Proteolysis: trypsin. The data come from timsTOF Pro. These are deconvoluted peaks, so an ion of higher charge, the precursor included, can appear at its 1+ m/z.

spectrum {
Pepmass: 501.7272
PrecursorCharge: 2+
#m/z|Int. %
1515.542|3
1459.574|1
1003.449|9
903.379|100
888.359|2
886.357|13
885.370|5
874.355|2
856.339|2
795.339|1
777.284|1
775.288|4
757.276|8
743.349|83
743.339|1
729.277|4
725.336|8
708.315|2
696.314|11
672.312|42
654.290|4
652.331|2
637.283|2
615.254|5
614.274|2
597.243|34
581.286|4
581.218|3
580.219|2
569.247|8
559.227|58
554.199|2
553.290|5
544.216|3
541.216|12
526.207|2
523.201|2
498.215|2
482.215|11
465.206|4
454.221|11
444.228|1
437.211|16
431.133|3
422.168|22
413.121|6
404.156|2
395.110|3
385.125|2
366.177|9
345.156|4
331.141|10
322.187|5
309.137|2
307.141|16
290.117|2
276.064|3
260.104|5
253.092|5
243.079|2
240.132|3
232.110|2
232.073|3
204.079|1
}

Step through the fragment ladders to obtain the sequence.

With m/z 501.7272 and charge 2+, the precursor has a neutral mass of 1001.440 Da.

Starting from water plus a proton (19.018), the y series reads from the C-terminus:
y2 307.141: +288.123 = maybe C(+57.02) + K; order not shown
y3 422.168: +115.027 = D
y4 559.227: +137.059 = H
y5 672.312: +113.085 = L/I
y6 743.349: +71.037 = A
y7 903.379: +160.030 = C(+57.02)
Subtract the last y ion from the whole peptide (MH+): 99.07 = V

b series, N-terminal residue first, counted from a proton (1.007):
b2 260.104: +259.097 = maybe C(+57.02) + V, or M + Q; order not shown
b3 331.141: +71.037 = A
b4 444.228: +113.087 = L/I
b5 581.286: +137.058 = H
b6 696.314: +115.028 = D
b7 856.339: +160.025 = C(+57.02)
From the last b ion up to MH+ less water: 128.10 = K

Peptide matched to the spectrum: VC(+57.02)ALHDC(+57.02)K, computed mass 1001.442 Da. The steps do not tell L from I, so the letters chosen there are not shown by the ladders.

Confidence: 99%
Labelled peaks: 307.141 [y2], 422.168 [y3], 559.227 [y4], 672.312 [y5], 743.349 [y6], 903.379 [y7], 260.104 [b2], 331.141 [b3], 444.228 [b4], 581.286 [b5], 696.314 [b6], 856.339 [b7], 290.117 [y2-NH3], 404.156 [y3-H2O], 541.216 [y4-H2O], 654.290 [y5-H2O], 725.336 [y6-H2O], 885.370 [y7-H2O], 886.357 [y7-NH3], 232.110 [a2], 553.290 [a5], 204.079 [int(C(+57.02)A-CO)], 232.073 [int(C(+57.02)A)], 253.092 [int(HD)], 276.064 [int(DC(+57.02))], 322.187 [int(ALH)], 345.156 [int(C(+57.02)AL)], 366.177 [int(LHD)], 413.121 [int(HDC(+57.02))], 437.211 [int(ALHD)], 482.215 [int(C(+57.02)ALH)], 526.207 [int(LHDC(+57.02))]